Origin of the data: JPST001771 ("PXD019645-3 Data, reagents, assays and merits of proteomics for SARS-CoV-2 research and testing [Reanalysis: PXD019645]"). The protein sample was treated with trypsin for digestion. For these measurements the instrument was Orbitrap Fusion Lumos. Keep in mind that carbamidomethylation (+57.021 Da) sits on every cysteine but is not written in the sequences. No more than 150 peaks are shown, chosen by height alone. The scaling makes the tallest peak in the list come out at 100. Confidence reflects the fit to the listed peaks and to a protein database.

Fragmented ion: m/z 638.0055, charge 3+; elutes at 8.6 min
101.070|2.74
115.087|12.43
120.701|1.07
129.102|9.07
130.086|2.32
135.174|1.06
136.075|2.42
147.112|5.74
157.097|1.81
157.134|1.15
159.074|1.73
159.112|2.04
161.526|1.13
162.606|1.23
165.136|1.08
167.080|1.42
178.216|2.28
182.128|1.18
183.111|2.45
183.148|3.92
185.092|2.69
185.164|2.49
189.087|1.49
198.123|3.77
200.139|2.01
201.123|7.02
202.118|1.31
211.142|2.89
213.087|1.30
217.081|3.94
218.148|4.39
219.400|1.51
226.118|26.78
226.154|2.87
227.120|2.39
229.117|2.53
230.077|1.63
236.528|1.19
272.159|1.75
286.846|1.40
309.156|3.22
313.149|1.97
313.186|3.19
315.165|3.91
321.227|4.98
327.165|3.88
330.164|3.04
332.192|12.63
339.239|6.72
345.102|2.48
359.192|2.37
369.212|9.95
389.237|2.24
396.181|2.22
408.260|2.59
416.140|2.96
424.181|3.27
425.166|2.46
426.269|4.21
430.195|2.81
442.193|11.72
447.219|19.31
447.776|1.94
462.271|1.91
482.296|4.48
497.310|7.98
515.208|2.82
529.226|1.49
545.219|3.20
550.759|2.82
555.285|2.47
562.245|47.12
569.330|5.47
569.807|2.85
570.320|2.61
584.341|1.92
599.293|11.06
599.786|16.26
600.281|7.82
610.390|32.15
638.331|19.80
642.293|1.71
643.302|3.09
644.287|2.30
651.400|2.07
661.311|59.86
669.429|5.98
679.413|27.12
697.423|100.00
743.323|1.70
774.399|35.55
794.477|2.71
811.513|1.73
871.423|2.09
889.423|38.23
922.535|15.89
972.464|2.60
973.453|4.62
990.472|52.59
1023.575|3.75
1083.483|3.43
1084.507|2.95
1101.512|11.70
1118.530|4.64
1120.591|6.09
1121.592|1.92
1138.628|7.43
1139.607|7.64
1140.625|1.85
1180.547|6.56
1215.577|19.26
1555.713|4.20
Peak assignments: 147.112 = y1, 218.148 = y2, 332.192 = y3, 447.219 = y4, 562.245 = y5, 661.311 = y6, 774.399 = y7, 889.423 = y8, 990.472 = y9, 1118.530 = y10, 1215.577 = y11, 226.154 = b2, 339.239 = b3, 426.269 = b4, 497.310 = b5, 610.390 = b6, 697.423 = b7, 794.477 = b8, 922.535 = b9, 1023.575 = b10, 569.807 = b11^2, 129.102 = y1-H2O, 130.086 = y1-NH3, 200.139 = y2-H2O, 201.123 = y2-NH3, 315.165 = y3-NH3, 430.195 = y4-NH3, 545.219 = y5-NH3, 643.302 = y6-H2O, 644.287 = y6-NH3, 972.464 = y9-H2O, 973.453 = y9-NH3, 1101.512 = y10-NH3, 550.759 = y10-H2O^2, 599.293 = y11-H2O^2, 599.786 = y11-NH3^2, 321.227 = b3-H2O, 408.260 = b4-H2O, 679.413 = b7-H2O, 1120.591 = b11-H2O, 669.429 = a7, 157.097 = int. SP-CO, 159.074 = int. SA, 167.080 = int. SP-H2O, 183.148 = int. PI-CO, 185.092 = int. SP, 189.087 = int. TD-CO, 198.123 = int. PQ-CO, 211.142 = int. PI, 217.081 = int. TD, 226.118 = int. PQ, 229.117 = int. DL, 230.077 = int. DN, 272.159 = int. ISA, 309.156 = int. PQT-H2O, 313.149 = int. SPQ, 327.165 = int. PQT, 330.164 = int. TDL, 345.102 = int. DDN, 359.192 = int. SALS, 369.212 = int. PISA, 416.140 = int. DDNA, 442.193 = int. PQTD, 482.296 = int. PISAL, 569.330 = int. PISALS, 101.070 = immonium Q, 227.120 = int. PQ isotope, 1121.592 = b11-H2O isotope
Peptide: KPISALSPQTDLVDDNAK
How sure: almost certain
PTMs: none
Mass error: -0.1 ppm
Share of listed intensity explained: 84%
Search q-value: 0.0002
Measured neutral mass: 1910.995 Da
Order not fixed by the main ion series: K1-P2